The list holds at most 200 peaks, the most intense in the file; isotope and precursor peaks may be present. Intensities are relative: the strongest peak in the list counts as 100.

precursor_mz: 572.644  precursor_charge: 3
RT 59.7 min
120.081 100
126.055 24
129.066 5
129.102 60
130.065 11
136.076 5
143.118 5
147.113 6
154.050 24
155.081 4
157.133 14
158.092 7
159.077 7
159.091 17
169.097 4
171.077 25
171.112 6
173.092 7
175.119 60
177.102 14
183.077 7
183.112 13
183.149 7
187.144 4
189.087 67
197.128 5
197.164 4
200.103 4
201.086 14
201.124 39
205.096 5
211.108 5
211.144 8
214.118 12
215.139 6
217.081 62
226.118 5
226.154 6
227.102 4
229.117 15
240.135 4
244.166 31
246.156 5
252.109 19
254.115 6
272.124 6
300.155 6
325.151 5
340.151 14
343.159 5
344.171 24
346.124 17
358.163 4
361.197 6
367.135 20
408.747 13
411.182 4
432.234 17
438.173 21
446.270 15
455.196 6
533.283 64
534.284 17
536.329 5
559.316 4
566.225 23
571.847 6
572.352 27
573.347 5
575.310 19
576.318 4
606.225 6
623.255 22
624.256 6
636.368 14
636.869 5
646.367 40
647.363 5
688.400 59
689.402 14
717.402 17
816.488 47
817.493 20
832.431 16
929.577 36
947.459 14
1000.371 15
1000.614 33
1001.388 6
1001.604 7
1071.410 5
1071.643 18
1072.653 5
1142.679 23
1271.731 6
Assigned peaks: 189.09 is a2, 217.08 is b2, 175.12 is y1, 688.40 is y6, 816.49 is y7, 929.58 is y8, 1000.61 is y9, 1142.68 is y11, 817.49 is y7 13C, 575.31 is y5, 1071.64 is y10, 346.12 is b3, 340.15 is internal EEV-H2O, 689.40 is y6 13C, 636.37 is y12++, 408.75 is y7++, 214.12 is internal AAA, 158.09 is y1-NH3, 272.12 is internal EAA, 254.12 is internal EAA-H2O, 300.16 is internal VEA, 1271.73 is y12, 1072.65 is y10 13C, 636.87 is y12++ 13C, 343.16 is internal EAAA, 536.33 is y10++, 358.16 is internal EEV, 576.32 is y5 13C
Call: SEEVEAAALKLDSVVR (99%)
Cleavages seen: 11 of 15
Observed mass: 1714.910 Da
Order not fixed by the main ion series: S1-E2, D12-V15

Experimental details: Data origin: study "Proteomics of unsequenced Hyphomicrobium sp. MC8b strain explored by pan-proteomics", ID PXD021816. The origin of the sample is Hyphomicrobium sp. MC8b. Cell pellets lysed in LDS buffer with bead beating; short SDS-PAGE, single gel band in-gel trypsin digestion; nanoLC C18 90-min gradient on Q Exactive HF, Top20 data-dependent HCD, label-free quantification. Recorded for this sample: strain: MC8b; material: cells; medium: mineral minimal medium; time: exponential phase; genome: PRJEB40967. Proteins were subjected to digestion with trypsin. Which instrument? Q Exactive HF.